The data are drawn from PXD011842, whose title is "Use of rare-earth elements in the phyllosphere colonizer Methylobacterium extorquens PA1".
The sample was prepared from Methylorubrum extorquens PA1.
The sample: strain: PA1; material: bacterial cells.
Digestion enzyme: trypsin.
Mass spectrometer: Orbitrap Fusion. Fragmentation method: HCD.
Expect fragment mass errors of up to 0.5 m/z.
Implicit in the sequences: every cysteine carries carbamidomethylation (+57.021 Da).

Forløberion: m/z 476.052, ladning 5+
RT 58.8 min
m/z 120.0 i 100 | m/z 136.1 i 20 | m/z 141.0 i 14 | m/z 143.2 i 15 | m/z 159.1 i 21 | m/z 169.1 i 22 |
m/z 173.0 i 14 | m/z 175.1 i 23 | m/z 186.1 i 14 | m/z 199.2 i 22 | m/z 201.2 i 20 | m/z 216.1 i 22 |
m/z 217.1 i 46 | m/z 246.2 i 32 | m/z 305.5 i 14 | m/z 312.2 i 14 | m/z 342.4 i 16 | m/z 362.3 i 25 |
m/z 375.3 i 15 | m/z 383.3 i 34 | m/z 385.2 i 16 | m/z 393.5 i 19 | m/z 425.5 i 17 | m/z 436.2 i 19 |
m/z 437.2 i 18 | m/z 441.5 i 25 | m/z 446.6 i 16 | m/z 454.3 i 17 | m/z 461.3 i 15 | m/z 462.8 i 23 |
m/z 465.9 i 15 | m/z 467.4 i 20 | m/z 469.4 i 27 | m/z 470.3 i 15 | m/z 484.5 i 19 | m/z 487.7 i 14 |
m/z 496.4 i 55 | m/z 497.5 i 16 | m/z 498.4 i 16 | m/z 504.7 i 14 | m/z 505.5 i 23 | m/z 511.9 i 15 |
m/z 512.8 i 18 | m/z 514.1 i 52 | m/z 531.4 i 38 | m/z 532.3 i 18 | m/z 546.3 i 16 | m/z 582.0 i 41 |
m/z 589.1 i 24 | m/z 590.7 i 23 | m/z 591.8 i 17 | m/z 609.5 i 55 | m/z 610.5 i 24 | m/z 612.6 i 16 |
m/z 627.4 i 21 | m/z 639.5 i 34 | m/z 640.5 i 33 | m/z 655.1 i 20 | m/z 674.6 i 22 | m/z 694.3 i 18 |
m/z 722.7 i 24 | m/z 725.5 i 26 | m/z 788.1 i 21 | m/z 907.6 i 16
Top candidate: IMVHQPSGGFQGQATDILIHAR
Chance of being right: 99%
Mods: none
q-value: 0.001
Species: Methylorubrum extorquens
Interpreted peaks: {"imm(F)": 120.0, "y1": 175.1, "a2": 217.1, "y2": 246.2, "b5++ or y5++": 305.5, "y3": 383.3, "b9++": 454.3, "y4": 496.4, "y4 isotope": 497.5, "y5": 609.5, "y5 isotope": 610.5, "y6": 722.7, "b9": 907.6}